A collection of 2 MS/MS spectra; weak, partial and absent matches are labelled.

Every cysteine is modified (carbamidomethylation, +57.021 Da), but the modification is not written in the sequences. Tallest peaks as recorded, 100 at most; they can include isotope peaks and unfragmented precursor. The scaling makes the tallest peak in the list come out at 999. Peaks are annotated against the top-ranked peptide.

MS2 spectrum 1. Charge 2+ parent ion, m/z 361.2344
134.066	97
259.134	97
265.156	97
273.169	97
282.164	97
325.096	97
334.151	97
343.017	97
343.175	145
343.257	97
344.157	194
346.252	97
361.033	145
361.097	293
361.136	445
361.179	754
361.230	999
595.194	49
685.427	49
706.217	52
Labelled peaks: 361.230 (precursor++)
What it could be:
#1 LPAPPVK - 0.60
Measured neutral mass: 720.454 Da

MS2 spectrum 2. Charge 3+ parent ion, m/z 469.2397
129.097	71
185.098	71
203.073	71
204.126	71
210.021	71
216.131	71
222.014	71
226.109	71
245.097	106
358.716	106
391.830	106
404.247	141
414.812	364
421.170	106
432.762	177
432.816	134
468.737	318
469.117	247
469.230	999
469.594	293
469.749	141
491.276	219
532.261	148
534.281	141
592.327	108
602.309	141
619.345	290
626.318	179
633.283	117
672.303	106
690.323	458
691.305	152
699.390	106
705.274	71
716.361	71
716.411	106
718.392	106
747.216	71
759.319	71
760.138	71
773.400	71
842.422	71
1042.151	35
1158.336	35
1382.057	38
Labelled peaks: 204.126 (y2 +GK), 404.247 (y4 +LS), 491.276 (y5 +S), 619.345 (y6 +Q), 716.411 (y7 +P), 773.400 (y8 +G), 532.261 (b4), 633.283 (b5 +T), 690.323 (b6 +G), 602.309 (y6-NH3), 699.390 (y7-NH3), 626.318 (b6-CH4SO), 672.303 (b6-H2O)
What it could be:
#1 LRM(+15.99)DTGPQSLSGK - 0.99
Calculated monoisotopic mass: 1404.7031 Da
Backbone bonds with an ion: 7 of 12
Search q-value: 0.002
Protein's organism: Mus musculus
Measured neutral mass: 1404.697 Da
Residues the ladder does not order: L1-D4, L10-S11, G12-K13

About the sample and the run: Biological source: Mus musculus. The peptides result from digestion with trypsin. What were the spectra measured on? TripleTOF 5600.